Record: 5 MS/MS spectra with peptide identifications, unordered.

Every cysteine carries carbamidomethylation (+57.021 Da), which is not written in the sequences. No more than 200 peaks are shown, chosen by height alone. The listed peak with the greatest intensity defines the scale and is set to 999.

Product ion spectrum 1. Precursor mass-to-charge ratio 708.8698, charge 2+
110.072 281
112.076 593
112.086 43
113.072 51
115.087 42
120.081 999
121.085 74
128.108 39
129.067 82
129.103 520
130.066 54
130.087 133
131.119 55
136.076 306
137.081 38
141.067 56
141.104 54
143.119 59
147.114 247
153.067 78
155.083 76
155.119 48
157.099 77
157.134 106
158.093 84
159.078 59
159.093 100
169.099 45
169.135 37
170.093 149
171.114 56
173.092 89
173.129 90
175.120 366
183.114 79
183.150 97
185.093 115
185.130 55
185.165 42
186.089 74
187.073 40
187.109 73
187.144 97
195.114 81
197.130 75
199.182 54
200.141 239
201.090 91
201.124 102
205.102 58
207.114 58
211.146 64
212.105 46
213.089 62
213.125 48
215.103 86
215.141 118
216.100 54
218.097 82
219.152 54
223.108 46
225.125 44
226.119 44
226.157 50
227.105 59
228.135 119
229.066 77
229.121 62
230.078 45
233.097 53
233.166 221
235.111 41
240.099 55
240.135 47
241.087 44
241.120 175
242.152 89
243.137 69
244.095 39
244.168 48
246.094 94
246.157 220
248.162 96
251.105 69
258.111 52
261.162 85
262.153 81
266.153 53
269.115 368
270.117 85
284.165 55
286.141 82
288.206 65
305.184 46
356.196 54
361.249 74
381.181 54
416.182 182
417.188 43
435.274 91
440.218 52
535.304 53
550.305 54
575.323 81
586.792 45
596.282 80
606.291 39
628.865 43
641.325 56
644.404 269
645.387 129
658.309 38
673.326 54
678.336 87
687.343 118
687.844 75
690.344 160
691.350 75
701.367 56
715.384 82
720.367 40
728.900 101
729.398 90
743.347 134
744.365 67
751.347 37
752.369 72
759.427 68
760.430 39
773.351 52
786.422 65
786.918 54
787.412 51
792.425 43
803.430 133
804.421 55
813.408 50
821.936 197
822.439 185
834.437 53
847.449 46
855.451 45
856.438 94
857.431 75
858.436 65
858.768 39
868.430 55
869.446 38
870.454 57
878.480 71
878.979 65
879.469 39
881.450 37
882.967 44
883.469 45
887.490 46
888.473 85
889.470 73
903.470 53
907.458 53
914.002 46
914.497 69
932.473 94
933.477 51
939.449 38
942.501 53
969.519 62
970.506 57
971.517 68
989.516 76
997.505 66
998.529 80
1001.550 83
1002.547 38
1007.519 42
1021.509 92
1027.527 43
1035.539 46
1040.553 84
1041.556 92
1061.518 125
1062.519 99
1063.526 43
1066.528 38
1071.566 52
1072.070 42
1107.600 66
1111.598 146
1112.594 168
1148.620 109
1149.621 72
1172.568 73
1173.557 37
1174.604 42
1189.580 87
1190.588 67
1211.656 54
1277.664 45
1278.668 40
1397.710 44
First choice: (+42.01)-PEFLEDPSVLTK
Reliability: firm, 99%
Assigned peaks: 112.076 (a1+) | 120.081 (imm(F)) | 121.085 (imm(F) 13C) | 129.103 (y1-H2O+) | 130.087 (y1-NH3+) | 147.114 (y1+) | 241.120 (a2+) | 248.162 (y2+) | 251.105 (b2-H2O+) | 269.115 (b2+) | 270.117 (b2+ 13C) | 361.249 (y3+) | 416.182 (b3+) | 417.188 (b3+ 13C) | 644.404 (y6+) | 658.309 (b5+) | 759.427 (y7+) | 760.430 (y7+ 13C) | 773.351 (b6+) | 870.454 (y8-H2O+) | 888.473 (y8+) | 889.470 (y8+ 13C) | 1001.550 (y9+) | 1002.547 (y9+ 13C) | 1148.620 (y10+) | 1149.621 (y10+ 13C) | 1277.664 (y11+) | 1278.668 (y11+ 13C)

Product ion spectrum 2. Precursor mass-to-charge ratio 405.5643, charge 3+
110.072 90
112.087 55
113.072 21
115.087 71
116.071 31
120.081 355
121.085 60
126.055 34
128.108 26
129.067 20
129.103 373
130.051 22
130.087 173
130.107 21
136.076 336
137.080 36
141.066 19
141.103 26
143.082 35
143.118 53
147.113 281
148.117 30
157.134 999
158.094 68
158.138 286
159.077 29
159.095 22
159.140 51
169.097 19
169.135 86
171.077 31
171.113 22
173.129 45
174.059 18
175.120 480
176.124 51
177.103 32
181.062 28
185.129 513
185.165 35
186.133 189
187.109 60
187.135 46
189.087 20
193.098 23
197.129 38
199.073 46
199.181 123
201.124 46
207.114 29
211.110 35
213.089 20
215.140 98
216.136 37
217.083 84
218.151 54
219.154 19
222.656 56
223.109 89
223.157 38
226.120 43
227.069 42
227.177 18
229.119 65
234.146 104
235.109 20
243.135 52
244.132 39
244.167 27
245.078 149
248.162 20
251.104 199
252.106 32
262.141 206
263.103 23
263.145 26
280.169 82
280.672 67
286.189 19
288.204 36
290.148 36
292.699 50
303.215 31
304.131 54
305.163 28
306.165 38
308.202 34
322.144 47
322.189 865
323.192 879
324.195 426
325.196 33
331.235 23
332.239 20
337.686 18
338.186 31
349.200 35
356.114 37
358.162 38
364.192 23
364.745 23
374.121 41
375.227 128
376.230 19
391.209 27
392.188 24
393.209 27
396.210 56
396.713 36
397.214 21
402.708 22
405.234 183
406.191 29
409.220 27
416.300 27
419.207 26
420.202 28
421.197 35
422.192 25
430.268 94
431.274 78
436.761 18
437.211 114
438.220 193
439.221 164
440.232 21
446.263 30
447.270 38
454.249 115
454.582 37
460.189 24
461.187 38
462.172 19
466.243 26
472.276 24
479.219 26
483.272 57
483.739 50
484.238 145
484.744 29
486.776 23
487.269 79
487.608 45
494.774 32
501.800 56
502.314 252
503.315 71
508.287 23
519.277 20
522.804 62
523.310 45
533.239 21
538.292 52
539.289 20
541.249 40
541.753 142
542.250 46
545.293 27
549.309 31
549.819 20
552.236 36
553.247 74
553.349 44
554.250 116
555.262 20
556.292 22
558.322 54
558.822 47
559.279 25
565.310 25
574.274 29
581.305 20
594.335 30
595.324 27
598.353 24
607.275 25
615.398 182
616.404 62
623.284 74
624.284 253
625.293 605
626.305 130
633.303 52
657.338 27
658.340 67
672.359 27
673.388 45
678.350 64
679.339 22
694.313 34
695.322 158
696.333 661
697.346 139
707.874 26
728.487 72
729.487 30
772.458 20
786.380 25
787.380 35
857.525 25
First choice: LEDELIAQKR
Reliability: good, 90%
Assigned peaks: 112.087 (imm(R-NH3)) | 158.094 (y1-NH3+) | 159.095 (y1-NH3+ 13C) | 175.120 (y1+) | 176.124 (y1+ 13C) | 215.140 (a2+) | 243.135 (b2+) | 286.189 (y2-NH3+) | 303.215 (y2+) | 308.202 (y5++) | 358.162 (b3+) | 364.745 (y6++) | 486.776 (y8++) | 502.314 (y4+) | 503.315 (y4+ 13C) | 615.398 (y5+) | 616.404 (y5+ 13C) | 728.487 (y6+) | 729.487 (y6+ 13C) | 857.525 (y7+)

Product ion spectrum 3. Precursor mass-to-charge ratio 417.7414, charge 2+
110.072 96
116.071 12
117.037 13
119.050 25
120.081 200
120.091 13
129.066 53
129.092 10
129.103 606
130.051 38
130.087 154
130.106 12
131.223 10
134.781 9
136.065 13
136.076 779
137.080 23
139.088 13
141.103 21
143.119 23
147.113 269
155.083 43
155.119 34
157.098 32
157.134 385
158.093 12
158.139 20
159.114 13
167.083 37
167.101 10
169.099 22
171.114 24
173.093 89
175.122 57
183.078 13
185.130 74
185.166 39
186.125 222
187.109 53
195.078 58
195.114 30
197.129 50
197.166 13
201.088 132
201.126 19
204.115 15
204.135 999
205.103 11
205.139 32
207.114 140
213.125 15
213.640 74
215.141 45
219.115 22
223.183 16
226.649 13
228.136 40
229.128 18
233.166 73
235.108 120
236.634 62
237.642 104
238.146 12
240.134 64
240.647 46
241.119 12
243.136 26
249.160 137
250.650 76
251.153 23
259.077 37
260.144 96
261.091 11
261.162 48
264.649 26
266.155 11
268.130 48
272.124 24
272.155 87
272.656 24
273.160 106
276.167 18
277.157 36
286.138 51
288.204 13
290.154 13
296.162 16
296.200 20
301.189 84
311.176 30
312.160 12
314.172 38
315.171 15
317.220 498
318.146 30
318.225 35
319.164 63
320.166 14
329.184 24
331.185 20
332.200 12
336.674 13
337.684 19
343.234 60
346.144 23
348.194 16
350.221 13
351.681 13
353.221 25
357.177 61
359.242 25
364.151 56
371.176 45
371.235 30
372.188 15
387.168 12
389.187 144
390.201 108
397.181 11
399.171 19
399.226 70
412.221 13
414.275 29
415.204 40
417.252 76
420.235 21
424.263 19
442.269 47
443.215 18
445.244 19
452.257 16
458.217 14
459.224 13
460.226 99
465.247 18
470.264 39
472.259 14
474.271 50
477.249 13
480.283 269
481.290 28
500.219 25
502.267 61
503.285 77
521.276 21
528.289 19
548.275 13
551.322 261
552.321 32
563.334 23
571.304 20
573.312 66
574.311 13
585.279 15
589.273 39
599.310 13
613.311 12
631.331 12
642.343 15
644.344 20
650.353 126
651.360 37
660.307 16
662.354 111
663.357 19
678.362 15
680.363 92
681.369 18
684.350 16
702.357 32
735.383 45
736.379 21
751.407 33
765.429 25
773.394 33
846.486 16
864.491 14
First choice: AIFLADGK
Reliability: firm, 99%
Assigned peaks: 120.081 (imm(F)) | 129.103 (y1-H2O+) | 130.087 (y1-NH3+) | 130.106 (y1-H2O+ 13C) | 147.113 (y1+) | 157.134 (a2+) | 158.139 (a2+ 13C) | 185.130 (b2+) | 186.125 (y2-H2O+) | 187.109 (y2-NH3+) | 204.135 (y2+) | 205.139 (y2+ 13C) | 319.164 (y3+) | 320.166 (y3+ 13C) | 332.200 (b3+) | 357.177 (LADG internal) | 372.188 (y4-H2O+) | 390.201 (y4+) | 503.285 (y5+) | 650.353 (y6+) | 651.360 (y6+ 13C)

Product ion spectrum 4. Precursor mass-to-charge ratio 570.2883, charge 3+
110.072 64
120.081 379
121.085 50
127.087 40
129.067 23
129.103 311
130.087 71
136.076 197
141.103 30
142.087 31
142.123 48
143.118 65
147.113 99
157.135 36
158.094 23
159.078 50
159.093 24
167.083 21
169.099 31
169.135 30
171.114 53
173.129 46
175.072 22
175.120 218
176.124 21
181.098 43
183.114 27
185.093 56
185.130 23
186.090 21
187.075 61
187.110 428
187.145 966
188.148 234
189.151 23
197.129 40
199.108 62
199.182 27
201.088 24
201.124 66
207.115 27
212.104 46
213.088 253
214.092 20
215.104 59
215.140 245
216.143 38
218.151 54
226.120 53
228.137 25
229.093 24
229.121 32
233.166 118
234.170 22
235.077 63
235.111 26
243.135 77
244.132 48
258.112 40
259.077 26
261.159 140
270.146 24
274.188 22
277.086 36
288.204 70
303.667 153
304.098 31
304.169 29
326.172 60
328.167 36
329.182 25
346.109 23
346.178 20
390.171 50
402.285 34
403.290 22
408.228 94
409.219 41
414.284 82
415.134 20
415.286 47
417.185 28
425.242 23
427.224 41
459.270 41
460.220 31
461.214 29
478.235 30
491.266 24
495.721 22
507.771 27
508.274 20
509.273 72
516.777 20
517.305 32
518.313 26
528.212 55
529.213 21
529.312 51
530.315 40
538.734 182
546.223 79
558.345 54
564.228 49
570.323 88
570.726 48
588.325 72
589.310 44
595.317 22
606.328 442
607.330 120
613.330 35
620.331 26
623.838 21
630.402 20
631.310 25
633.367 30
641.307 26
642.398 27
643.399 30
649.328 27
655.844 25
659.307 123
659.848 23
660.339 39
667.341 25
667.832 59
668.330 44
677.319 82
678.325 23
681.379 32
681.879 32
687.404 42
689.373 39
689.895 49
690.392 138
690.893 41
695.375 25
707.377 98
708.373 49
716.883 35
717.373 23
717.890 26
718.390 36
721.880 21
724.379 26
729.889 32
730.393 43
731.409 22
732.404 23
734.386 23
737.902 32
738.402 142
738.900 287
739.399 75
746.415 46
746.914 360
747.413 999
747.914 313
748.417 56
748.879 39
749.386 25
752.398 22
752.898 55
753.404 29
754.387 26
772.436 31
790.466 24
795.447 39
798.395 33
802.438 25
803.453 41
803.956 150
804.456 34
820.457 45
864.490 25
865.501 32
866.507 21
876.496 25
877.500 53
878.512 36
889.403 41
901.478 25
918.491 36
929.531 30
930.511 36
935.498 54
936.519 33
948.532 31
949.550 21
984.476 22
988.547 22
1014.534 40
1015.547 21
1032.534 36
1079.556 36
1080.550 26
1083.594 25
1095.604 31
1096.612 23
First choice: LEM(+15.99)SSLPDLTPTFNK
Reliability: firm, 99%
Assigned peaks: 120.081 (imm(F)) | 121.085 (imm(F) 13C) | 129.103 (y1-H2O+) | 130.087 (y1-NH3+) | 147.113 (y1+) | 215.140 (a2+) | 216.143 (a2+ 13C) | 243.135 (b2+) | 244.132 (y2-NH3+) | 261.159 (y2+) | 303.667 (y5++) | 304.169 (y5++ 13C) | 326.172 (b3-CH4SO+) | 328.167 (PTF-H2O internal) | 346.178 (PTF internal) | 390.171 (b3+) | 408.228 (y3+) | 460.220 (PTFN internal) | 491.266 (y4-H2O+) | 507.771 (y9-H2O++) | 508.274 (y9-H2O++ 13C) | 509.273 (y4+) | 516.777 (y9++) | 546.223 (b5-H2O+) | 564.228 (b5+) | 588.325 (y5-H2O+) | 589.310 (y5-NH3+) | 606.328 (y5+) | 607.330 (y5+ 13C) | 649.328 (a6+) | 659.307 (b6-H2O+) | 660.339 (y12++) | 677.319 (b6+) | 678.325 (b6+ 13C) | 689.373 (y6-H2O+) | 707.377 (y6+) | 798.395 (y14++) | 802.438 (y7-H2O+) | 820.457 (y7+) | 889.403 (b8+) | 935.498 (y8+) | 984.476 (b9-H2O+) | 1014.534 (y9-H2O+) | 1015.547 (y9-H2O+ 13C) | 1032.534 (y9+)

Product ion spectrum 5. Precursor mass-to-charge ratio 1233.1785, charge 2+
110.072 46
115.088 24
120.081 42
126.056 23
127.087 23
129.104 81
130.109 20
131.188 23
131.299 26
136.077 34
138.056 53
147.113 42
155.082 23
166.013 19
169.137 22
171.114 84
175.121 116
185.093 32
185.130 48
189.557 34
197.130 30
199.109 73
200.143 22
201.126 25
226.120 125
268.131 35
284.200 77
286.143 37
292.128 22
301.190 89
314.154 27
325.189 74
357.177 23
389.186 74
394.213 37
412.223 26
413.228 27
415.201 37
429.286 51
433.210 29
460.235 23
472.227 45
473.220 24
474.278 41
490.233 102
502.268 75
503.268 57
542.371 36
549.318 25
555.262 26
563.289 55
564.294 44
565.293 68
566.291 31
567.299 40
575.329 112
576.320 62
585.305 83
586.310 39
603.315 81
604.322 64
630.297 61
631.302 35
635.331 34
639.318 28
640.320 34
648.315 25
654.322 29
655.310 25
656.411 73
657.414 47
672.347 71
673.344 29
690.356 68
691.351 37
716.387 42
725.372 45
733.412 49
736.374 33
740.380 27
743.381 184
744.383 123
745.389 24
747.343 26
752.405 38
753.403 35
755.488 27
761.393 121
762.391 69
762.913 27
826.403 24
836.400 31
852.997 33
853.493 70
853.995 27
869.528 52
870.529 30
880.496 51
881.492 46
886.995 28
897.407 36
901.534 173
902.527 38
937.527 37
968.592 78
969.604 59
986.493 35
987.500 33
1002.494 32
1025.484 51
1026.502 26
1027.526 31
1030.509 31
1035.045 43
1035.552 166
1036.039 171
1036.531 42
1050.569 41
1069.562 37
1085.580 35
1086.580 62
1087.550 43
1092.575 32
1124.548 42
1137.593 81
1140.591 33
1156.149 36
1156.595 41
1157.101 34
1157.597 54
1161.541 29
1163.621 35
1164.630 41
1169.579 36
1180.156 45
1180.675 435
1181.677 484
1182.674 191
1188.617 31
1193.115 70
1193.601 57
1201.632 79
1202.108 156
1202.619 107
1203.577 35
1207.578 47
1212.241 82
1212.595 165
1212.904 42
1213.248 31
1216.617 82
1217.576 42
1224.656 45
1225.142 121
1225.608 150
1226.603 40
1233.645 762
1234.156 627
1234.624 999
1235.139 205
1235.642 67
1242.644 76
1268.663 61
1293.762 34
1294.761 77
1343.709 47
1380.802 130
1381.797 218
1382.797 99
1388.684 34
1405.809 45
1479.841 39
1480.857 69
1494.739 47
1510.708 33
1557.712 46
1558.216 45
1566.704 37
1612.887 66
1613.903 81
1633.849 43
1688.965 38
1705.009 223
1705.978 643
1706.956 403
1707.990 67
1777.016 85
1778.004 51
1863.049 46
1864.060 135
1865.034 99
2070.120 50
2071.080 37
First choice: TPSFGISAPQVSIPDVNVNLKGPK
Reliability: firm, 99%
Assigned peaks: 120.081 (imm(F)) | 129.104 (y1-H2O+) | 147.113 (y1+) | 171.114 (a2+) | 199.109 (b2+) | 268.131 (b3-H2O+) | 286.143 (b3+) | 301.190 (y3+) | 325.189 (PQV internal) | 389.186 (PSFG internal) | 412.223 (PQVS internal) | 415.201 (b4-H2O+) | 429.286 (y4+) | 433.210 (b4+) | 472.227 (b5-H2O+) | 490.233 (b5+) | 502.268 (PSFGI internal) | 542.371 (y5+) | 585.305 (b6-H2O+) | 586.310 (b6-H2O+ 13C) | 603.315 (b6+) | 604.322 (b6+ 13C) | 639.318 (PDVNVN internal) | 656.411 (y6+) | 657.414 (y6+ 13C) | 672.347 (b7-H2O+) | 673.344 (b7-H2O+ 13C) | 690.356 (b7+) | 743.381 (b8-H2O+) | 744.383 (b8-H2O+ 13C) | 745.389 (b8-H2O+ 13C2) | 755.488 (y7+) | 761.393 (b8+) | 762.391 (b8+ 13C) | 852.997 (y16++) | 869.528 (y8+) | 870.529 (y8+ 13C) | 968.592 (y9+) | 986.493 (b10+) | 987.500 (b10+ 13C) | 1085.580 (b11+) | 1180.675 (y11+) | 1181.677 (y11+ 13C) | 1182.674 (y11+ 13C2) | 1224.656 (precursor-NH3++) | 1268.663 (b13-NH3+) | 1293.762 (y12+) | 1380.802 (y13+) | 1381.797 (y13+ 13C) | 1382.797 (y13+ 13C2) | 1479.841 (y14+) | 1480.857 (y14+ 13C) | 1705.009 (y16+) | 1863.049 (y18+)

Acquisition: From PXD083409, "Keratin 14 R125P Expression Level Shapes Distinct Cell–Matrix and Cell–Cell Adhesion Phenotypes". The sample was taken from Homo sapiens. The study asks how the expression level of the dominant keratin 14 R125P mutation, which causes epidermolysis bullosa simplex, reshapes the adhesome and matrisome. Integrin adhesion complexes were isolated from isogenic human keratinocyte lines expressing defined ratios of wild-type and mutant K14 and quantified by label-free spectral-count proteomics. Recorded for this sample: material: integrin adhesion complexes from keratinocytes; time: 72 h culture; extract: DTBP-crosslinked integrin adhesion complex isolation, in-gel trypsin digestion. Proteolytic enzyme: trypsin. Instrument for these spectra: Q Exactive HF.